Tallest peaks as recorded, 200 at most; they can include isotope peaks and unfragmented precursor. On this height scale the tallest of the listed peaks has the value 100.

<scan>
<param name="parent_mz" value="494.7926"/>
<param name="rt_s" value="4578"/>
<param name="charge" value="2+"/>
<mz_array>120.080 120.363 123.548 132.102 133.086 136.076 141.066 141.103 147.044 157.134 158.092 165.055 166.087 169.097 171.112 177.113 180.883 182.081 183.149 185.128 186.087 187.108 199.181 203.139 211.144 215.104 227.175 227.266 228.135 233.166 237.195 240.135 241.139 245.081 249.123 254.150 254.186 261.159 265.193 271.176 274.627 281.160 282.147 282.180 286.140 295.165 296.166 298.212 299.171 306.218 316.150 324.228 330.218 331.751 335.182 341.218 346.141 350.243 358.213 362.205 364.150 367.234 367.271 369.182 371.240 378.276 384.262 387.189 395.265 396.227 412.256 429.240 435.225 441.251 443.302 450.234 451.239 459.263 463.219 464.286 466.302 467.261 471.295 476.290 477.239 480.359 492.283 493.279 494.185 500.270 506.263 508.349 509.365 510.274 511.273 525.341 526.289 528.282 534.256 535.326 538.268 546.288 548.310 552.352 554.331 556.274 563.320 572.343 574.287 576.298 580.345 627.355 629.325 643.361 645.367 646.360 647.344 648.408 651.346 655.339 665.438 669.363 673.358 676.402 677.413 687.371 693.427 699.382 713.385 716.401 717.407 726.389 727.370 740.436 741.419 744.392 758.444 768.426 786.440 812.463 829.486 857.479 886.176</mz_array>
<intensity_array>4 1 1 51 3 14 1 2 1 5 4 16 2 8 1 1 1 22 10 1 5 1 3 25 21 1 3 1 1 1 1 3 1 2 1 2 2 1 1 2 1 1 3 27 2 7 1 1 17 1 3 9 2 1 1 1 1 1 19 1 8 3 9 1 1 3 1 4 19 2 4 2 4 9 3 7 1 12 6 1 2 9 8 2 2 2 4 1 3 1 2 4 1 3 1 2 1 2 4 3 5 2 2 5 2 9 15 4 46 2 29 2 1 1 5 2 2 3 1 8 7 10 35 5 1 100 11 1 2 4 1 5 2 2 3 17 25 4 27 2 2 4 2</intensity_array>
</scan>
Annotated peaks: imm(F) = 120.080, y1 = 132.102, a2 = 183.149, y2-18 = 185.128, y2 = 203.139, b2 = 211.144, internal DVA = 286.140, b3-18 = 306.218, internal TDV = 316.150, b3 = 324.228, internal FTD-18 = 346.141, internal PIF = 358.213, internal IFT = 362.205, internal FTD = 364.150, internal TDVA = 387.189, a4 = 443.302, internal PIFT = 459.263, internal FTDV = 463.219, b4 = 471.295, y5-18 = 500.270, b5-18 = 554.331, b5 = 572.343, internal PIFTD = 574.287, y6-18 = 647.344, b6-18 = 669.363, internal PIFTDV = 673.358, b6 = 687.371, a7 = 758.444, b7-18 = 768.426, b7 = 786.440, a8 = 829.486, b8 = 857.479
Rank 1: IPIFTDVAL
Est. probability: 99%
Modified residues: none; Precursor neutral mass: 987.571 Da
Probably mixed in: NALPALLIY (2+, m/z 494.30): y1 = 182.081, b2 = 186.087, y2 = 295.165, b3 = 299.171, b4 = 396.227, b5 = 467.261, b6 = 580.345, b7 = 693.427

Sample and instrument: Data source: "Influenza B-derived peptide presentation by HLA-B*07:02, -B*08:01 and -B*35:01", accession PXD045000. Sample from Homo sapiens. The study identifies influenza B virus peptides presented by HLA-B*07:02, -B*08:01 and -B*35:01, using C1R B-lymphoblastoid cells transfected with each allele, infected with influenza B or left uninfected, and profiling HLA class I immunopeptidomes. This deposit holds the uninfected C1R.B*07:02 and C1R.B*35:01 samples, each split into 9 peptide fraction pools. The sample: strain: C1R.B*35:01; material: B-lymphoblastoid cells; genotype: transfected with HLA-B*35:01; treatment: uninfected; extract: HLA class I peptides immunopurified with W6/32 antibody; fraction: pool 1. No protease digestion was performed before the peptides were measured. The instrument in this experiment was Q Exactive.